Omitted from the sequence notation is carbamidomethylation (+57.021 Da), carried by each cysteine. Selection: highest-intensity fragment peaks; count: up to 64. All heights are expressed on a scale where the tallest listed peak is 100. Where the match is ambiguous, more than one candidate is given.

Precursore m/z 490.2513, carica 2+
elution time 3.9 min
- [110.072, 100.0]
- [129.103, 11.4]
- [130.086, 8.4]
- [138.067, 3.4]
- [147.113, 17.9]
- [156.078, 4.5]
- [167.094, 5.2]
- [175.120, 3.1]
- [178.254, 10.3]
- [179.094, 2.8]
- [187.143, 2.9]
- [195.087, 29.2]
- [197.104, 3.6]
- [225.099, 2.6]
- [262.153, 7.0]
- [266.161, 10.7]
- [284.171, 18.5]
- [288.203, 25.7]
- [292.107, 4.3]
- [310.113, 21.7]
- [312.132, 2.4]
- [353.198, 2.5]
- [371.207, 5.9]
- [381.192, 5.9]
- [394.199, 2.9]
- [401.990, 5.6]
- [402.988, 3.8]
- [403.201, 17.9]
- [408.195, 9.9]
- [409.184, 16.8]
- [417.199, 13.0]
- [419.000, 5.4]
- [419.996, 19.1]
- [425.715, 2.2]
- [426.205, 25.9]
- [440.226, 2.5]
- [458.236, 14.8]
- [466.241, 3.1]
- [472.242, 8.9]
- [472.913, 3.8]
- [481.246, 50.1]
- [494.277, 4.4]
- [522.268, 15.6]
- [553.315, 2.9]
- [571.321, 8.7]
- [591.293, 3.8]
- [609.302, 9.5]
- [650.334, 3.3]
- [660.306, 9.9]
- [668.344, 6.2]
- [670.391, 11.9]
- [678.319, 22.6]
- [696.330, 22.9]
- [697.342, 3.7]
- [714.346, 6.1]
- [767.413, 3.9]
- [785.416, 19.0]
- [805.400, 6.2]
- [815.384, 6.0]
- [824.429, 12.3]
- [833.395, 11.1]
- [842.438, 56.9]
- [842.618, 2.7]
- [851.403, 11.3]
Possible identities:
1) HGDVISSHK 0.99
Calculated monoisotopic mass: 978.4883 Da
Cleavages seen: 8 of 8
Observed mass: 978.488 Da
Stretches of unproven order: none
Ion assignments: 110.072 = Imm-H, 842.438 = y8, 481.246 = parent-H2O²⁺, 195.087 = b2, 696.330 = b7, 678.319 = b7-H2O, 310.113 = b3, 785.416 = y7, 284.171 = y2, 147.113 = y1, 409.184 = b4, 522.268 = b5, 458.236 = y4, 417.199 = b8²⁺, 824.429 = y8-H2O, 670.391 = y6, 129.103 = y1-H2O, 833.395 = b8, 266.161 = y2-H2O, 408.195 = b8-H2O²⁺, 609.302 = b6, 571.321 = y5, 130.086 = y1-NH3, 805.400 = a8, 815.384 = b8-H2O, 371.207 = y3, 167.094 = a2, 292.107 = b3-H2O, 767.413 = y7-H2O, 591.293 = b6-H2O, 197.104 = SH-CO internal, 553.315 = y5-H2O, 225.099 = SH internal, 353.198 = y3-H2O, 440.226 = y4-H2O, 312.132 = SSH internal

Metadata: The biological source of the sample is Moorella thermoacetica ATCC 39073. The sample: strain: ATCC 39073. For digestion, trypsin was used. Instrument = Orbitrap Fusion Lumos; fragmentation = HCD.